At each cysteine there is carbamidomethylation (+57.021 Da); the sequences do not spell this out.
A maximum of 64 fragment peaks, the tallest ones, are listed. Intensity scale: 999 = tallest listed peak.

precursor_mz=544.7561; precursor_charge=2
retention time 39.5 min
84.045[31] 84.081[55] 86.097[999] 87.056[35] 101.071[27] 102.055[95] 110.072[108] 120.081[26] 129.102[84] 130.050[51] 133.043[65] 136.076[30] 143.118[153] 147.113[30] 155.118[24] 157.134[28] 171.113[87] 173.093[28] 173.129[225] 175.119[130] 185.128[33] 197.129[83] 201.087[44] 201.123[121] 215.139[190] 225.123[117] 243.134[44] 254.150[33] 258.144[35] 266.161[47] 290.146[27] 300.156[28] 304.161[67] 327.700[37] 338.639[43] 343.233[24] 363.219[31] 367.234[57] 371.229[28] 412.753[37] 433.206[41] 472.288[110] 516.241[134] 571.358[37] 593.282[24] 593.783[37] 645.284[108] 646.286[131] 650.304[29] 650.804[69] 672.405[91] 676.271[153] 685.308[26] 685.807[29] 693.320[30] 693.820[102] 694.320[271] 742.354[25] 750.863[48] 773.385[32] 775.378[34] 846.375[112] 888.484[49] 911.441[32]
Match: EIGICPEDR (high)
Explained intensity: 42%; Source protein: Uncharacterized protein (GL50803_005568, A8BGP0)
Peak identities:
86.097: imm. L/I
215.139: a2
676.271: y5
516.241: y4
175.119: y1
225.123: b2-H2O
846.375: y7
102.055: a1
133.043: imm. C(cam)
243.134: b2
338.639: y5++
84.045: imm. E-H2O
300.156: b3
290.146: y2

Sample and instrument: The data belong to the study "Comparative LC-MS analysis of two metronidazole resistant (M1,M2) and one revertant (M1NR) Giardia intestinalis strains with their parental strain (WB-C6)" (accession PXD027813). The sample comes from Giardia lamblia ATCC 50803. Conditions of this sample: material: trophozoite cells; medium: TYI-S-33; strain: WB-C6; genotype: parental, metronidazole sensitive. Protease: trypsin. Acquired on Q Exactive Plus with HCD.